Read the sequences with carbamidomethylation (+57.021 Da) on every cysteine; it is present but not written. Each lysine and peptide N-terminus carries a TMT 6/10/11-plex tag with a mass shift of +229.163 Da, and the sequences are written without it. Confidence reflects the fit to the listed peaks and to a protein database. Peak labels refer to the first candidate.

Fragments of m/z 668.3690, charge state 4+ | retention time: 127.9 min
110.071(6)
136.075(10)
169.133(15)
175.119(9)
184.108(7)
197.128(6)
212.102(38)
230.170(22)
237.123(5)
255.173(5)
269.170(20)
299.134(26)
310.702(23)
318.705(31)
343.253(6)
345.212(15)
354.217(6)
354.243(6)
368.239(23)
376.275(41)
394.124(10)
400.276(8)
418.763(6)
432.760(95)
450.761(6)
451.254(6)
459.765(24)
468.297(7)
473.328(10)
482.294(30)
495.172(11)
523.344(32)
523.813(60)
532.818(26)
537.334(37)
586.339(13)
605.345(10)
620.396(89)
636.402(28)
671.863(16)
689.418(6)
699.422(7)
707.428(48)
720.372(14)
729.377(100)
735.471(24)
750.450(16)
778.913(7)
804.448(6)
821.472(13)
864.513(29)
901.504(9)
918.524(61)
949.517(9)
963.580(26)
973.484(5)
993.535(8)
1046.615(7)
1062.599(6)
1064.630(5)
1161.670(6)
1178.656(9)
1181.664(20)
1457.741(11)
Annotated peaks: 376.275 is y1 +K, 523.344 is y2 +F, 620.396 is y3 +P, 310.702 is y3++, 707.428 is y4 +S, 354.217 is y4++, 821.472 is y5 +N, 918.524 is y6 +P, 459.765 is y6++, 400.276 is b2 +GL, 537.334 is b3 +H, 269.170 is b3++, 636.402 is b4 +V, 318.705 is b4++, 735.471 is b5 +V, 368.239 is b5++, 864.513 is b6 +E, 432.760 is b6++, 963.580 is b7 +V, 482.294 is b7++, 1064.630 is b8 +T, 532.818 is b8++, 671.863 is b10++ +YD, 1457.741 is b11 +D, 729.377 is b11++, 778.913 is b12++ +V, 689.418 is y4-H2O, 345.212 is y4-H2O++, 804.448 is y5-NH3, 901.504 is y6-NH3, 450.761 is y6-H2O++, 451.254 is y6-NH3++, 1046.615 is b8-H2O, 523.813 is b8-H2O++, 605.345 is b9-H2O++, 720.372 is b11-H2O++, 169.133 is VP-CO internal, 184.108 is PN-CO internal, 197.128 is VP internal, 212.102 is PN internal, 299.134 is PNS internal, 394.124 is YDD internal, 495.172 is TYDD internal, 110.071 is immonium H, 136.075 is immonium Y, 230.170 is tag ion
Best hit: GLHVVEVTYDDVPVPNSPFK
Assignment confidence: 0.99
Molecular formula: C118[13C]8H194N26[15N]2O35
Error: -0.1 ppm
Matched intensity: 88%
Bond coverage: 16 of 19
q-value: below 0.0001
Protein's organism: Felis catus
Measured neutral mass: 2669.447 Da
Order not shown by the fragments: G1-L2, Y9-D10, P13-V14
Further peaks fit a co-eluting peptide: LQDLYSIVR/2 at m/z 668.39, with 175.119 is y1, 586.339 is b3, 699.422 is b4, 750.450 is y6, 949.517 is b6, 993.535 is y8, 1062.599 is b7, 1161.670 is b8

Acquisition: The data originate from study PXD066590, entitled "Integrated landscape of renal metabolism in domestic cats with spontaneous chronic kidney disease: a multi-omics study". Taxon: Felis catus. Recorded for this sample: material: kidney medulla. Proteins were subjected to digestion with trypsin. Data were collected on Orbitrap Fusion Lumos.